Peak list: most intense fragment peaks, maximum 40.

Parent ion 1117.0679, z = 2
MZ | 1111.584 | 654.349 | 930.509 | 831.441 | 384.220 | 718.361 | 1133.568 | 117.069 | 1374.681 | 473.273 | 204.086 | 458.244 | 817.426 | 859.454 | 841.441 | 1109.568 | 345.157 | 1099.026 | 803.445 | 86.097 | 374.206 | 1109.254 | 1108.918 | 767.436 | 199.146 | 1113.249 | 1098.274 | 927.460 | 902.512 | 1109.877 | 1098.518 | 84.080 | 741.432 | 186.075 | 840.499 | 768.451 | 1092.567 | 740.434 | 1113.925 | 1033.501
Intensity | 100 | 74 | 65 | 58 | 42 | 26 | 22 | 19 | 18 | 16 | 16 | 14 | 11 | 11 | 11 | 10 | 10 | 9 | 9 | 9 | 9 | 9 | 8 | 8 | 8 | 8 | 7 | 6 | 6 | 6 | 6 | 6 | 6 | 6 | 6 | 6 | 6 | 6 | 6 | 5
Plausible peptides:
* LDAPVISYPPFPGNEANYLR - uncertain
Peak annotations: 86.097 [imm(L/I)]; 841.441 [b8-H2O]; 859.454 [b8]; 1033.501 [y9]; 1374.681 [y12]

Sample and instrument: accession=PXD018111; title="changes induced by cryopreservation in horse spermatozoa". Species: Equus caballus. The peptides result from digestion with trypsin. Fragmentation method: CID.